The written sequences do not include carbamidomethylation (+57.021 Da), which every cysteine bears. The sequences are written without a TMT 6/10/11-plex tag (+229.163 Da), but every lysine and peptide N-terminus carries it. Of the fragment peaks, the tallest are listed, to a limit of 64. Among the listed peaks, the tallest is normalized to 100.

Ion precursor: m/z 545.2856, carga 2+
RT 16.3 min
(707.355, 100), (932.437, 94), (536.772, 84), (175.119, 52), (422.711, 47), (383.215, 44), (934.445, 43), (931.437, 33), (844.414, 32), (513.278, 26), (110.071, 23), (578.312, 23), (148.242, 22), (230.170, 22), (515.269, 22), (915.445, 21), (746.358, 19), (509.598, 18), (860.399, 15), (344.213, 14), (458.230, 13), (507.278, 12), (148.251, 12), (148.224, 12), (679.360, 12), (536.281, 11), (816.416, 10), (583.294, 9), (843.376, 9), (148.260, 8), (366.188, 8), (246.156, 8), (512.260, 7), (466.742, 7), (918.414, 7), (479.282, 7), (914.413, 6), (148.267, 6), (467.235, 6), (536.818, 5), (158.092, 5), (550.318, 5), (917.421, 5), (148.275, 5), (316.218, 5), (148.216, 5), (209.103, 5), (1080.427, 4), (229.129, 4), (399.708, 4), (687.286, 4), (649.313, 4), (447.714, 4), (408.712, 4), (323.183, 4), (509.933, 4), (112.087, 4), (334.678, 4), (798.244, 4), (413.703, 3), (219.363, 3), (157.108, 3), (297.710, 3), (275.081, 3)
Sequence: NYAEHAR - near certain, 99%
Molecular formula: C44[13C]4H73N14[15N]O14
Calculated mass: 1088.5566 Da
Error: +0.0 ppm
Intensity explained: 60%
Observed mass: 1088.557 Da
Stretches of unproven order: none
Marked peaks: 110.071 immonium H, 112.087 immonium R-17, 157.108 y1-18, 158.092 y1-17, 175.119 y1, 209.103 internal HA, 229.129 y2-17, 230.170 cleaved tag, 246.156 y2, 316.218 a1, 344.213 b1, 366.188 y3-17, 383.215 y3, 413.703 b5-18^2+, 422.711 b5^2+, 458.230 b6^2+, 479.282 a2, 507.278 b2, 512.260 y4, 536.281 precursor-18^2+, 536.772 precursor-17^2+, 550.318 a3, 578.312 b3, 583.294 y5, 679.360 a4, 707.355 b4, 746.358 y6, 816.416 a5, 844.414 b5, 915.445 b6

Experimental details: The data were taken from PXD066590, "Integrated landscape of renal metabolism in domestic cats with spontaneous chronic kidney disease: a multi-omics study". Organism: Felis catus. Recorded for this sample: material: kidney cortex. Digest: trypsin. Measurements were performed with Orbitrap Fusion Lumos as the instrument.